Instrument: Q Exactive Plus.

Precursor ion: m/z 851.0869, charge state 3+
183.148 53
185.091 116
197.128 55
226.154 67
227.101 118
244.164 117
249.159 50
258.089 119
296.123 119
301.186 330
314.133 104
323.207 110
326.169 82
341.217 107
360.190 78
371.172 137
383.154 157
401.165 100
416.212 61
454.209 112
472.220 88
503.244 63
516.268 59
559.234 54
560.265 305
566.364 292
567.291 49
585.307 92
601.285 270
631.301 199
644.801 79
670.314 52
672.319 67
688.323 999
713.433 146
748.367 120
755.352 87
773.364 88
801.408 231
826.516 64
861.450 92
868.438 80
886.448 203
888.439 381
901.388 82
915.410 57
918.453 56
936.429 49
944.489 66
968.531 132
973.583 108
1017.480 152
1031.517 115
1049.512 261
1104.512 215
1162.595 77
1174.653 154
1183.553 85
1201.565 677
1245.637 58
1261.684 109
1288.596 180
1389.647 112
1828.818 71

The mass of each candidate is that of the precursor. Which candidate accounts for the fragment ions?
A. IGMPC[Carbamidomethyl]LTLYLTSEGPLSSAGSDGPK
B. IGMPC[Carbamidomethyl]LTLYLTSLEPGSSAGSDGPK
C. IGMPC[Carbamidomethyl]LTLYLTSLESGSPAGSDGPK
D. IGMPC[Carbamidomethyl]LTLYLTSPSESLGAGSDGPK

Answer D: IGMPC[Carbamidomethyl]LTLYLTSPSESLGAGSDGPK. Matched fragment ions of the b and y series: 18 for A, 17 for B, 17 for C and 22 for D.

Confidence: 99%
What each peak is: 244.164 = y2 | 301.186 = y3 | 416.212 = y4 | 503.244 = y5 | 560.265 = y6 | 631.301 = y7 | 688.323 = y8 | 801.408 = y9 | 888.439 = y10 | 1017.480 = y11 | 1104.512 = y12 | 1201.565 = y13 | 601.285 = y13++ | 1288.596 = y14 | 644.801 = y14++ | 1389.647 = y15 | 559.234 = b5 | 672.319 = b6 | 773.364 = b7 | 886.448 = b8 | 1049.512 = b9 | 1162.595 = b10 | 226.154 = y2-H2O | 670.314 = y8-H2O | 1183.553 = y13-H2O | 755.352 = b7-H2O | 868.438 = b8-H2O | 1245.637 = b11-H2O | 185.091 = int(SP) | 258.089 = int(PC[Carbamidomethyl]) | 296.123 = int(PSE-H2O) | 314.133 = int(PSE) | 371.172 = int(PC[Carbamidomethyl]L) | 401.165 = int(SPSE) | 472.220 = int(PC[Carbamidomethyl]LT) | 585.307 = int(PC[Carbamidomethyl]LTL) | 748.367 = int(PC[Carbamidomethyl]LTLY)